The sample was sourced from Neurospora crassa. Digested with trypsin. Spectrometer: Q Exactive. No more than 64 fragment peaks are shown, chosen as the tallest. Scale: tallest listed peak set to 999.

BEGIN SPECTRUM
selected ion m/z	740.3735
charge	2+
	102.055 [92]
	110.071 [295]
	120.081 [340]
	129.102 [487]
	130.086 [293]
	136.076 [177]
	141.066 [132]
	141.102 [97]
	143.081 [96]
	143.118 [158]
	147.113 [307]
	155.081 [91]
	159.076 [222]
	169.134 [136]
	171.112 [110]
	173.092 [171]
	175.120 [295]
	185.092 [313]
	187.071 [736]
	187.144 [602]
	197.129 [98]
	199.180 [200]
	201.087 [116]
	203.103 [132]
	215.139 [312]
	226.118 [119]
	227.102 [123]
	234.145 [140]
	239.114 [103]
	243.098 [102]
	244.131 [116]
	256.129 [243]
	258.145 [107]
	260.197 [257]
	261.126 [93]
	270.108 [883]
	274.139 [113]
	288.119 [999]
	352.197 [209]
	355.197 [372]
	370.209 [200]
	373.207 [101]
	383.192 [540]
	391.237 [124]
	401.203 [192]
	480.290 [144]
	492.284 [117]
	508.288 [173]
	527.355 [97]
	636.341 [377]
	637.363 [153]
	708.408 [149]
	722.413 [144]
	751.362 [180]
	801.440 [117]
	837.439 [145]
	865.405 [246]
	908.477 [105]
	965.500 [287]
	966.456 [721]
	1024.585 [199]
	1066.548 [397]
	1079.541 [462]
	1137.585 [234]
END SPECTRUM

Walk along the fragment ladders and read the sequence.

The neutral mass of the precursor (m/z 740.3735, 2+) is 1478.732 Da.

Starting from water plus a proton (19.018), the y series reads from the C-terminus:
y1 147.113: +128.095 = K
y2 260.197: +113.084 = L/I
y3 391.237: +131.040 = M
y4 492.284: +101.047 = T
y6 636.341: +144.057 = a gap (could be G + S, in either order)
y7 751.362: +115.021 = D
y8 865.405: +114.043 = N
y9 966.456: +101.051 = T
y10 1079.541: +113.085 = L/I
MH+ - last y ion: 400.20 = a gap, not read here

Here is the b series, read from the N-terminus and starting from a proton (1.007):
b? 187.071: +186.064 = a gap (could be W, or A + D, or E + G, in either order)
b? 288.119: +101.048 = T
b? 401.203: +113.084 = L/I

Result: [186.064]TLLTND[144.057]TMLK, incomplete where a mass is shown. L is written for L/I.

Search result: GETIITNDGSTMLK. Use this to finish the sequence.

Gap 186.064 -> GE (186.064)
Gap 144.057 -> GS (144.053)
Its calculated mass is 1478.729 Da, and the precursor gives 1478.732.

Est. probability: 99%
Peak labels: [(102.055, "imm(E)"), (129.102, "y1-H2O+"), (130.086, "y1-NH3+"), (147.113, "y1+"), (159.076, "a2+"), (187.071, "b2+"), (187.144, "internal TI-CO"), (197.129, "internal TI-H2O"), (215.139, "internal TI"), (260.197, "y2+"), (270.108, "b3-H2O+"), (288.119, "b3+"), (373.207, "a4+"), (383.192, "b4-H2O+"), (391.237, "y3+"), (401.203, "b4+"), (492.284, "y4+"), (636.341, "y6+"), (751.362, "y7+"), (865.405, "y8+"), (966.456, "y9+"), (1079.541, "y10+")]